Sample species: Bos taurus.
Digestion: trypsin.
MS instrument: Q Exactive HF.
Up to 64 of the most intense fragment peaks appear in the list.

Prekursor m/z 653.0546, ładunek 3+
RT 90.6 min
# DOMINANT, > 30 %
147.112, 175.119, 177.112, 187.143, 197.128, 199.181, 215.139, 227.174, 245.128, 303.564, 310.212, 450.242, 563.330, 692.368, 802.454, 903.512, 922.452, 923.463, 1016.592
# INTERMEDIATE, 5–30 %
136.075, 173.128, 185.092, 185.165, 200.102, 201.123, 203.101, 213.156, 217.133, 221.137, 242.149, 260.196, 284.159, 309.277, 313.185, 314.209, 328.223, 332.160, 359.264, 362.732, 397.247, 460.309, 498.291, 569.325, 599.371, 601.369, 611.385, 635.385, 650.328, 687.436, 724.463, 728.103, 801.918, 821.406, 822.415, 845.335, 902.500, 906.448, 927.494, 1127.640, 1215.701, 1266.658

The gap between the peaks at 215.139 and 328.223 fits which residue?
A difference of 113.084 is observed; it matches leucine or isoleucine (L/I), residue mass 113.084.

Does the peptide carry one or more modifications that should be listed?
No reportable modification.

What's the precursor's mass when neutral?
That works out to 1956.142 Da: (m/z − 1.00728) × 3.

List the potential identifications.
ITLITSLAQLTDNLTVLK
Estimated probability: 0.99
Could also be: none

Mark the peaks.
y8 903.51; b2 215.14; y9 1016.59; b3-H2O 310.21; a2 187.14; y7 802.45; y1 147.11; b2-H2O 197.13; y2 260.20; y4 460.31; y3 359.26; y10-NH3 1127.64; b7-H2O 724.46; b3 328.22; y6 687.44; y11 1215.70; LAQ internal 313.19; b6-H2O 611.39
Likely also present: LLSPFMPFVTEELFQR/3 at m/z 652.01, with y1 175.12; b2 227.17; b3 314.21; y3 450.24; y4 563.33; y5 692.37